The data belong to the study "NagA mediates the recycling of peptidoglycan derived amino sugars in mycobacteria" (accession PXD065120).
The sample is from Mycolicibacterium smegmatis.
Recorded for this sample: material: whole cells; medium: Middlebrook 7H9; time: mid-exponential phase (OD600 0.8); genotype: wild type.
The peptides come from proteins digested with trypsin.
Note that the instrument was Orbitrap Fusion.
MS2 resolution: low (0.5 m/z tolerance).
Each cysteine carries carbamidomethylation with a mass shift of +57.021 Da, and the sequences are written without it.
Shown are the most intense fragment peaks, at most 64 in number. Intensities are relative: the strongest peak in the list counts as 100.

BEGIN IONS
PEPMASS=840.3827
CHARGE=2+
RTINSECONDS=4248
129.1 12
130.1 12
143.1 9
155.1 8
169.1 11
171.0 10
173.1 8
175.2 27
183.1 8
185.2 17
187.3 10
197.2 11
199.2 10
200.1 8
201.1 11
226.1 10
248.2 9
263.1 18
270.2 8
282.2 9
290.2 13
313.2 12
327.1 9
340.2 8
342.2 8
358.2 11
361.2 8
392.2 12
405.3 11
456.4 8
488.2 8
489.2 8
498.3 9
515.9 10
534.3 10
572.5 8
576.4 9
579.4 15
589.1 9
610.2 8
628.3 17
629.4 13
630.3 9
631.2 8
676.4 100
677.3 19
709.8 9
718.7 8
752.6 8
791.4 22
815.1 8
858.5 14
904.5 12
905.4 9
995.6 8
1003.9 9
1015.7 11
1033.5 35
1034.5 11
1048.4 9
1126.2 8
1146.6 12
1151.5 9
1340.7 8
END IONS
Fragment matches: y1 at 175.2, y3 at 361.2, y5 at 579.4, y6 at 676.4, y7 at 791.4, y8 at 904.5, y9 at 1033.5, y10 at 1146.6, b2 at 143.1, b3 at 290.2, b4 at 405.3, b5 at 534.3, y6 13C at 677.3, y9 13C at 1034.5
Rank 1: AAM[Oxidation]DELEIDPAFGER (prob. 99%)
Modified residues: oxidation on M3
Calculated monoisotopic mass: 1678.7509 Da
Precursor mass error: -0.0 ppm
Share of listed intensity explained: 38%
Bonds covered: 11 of 14
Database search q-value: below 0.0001
Precursor neutral mass: 1678.751 Da
Residues whose order the peaks leave open: A11-F12, G13-E14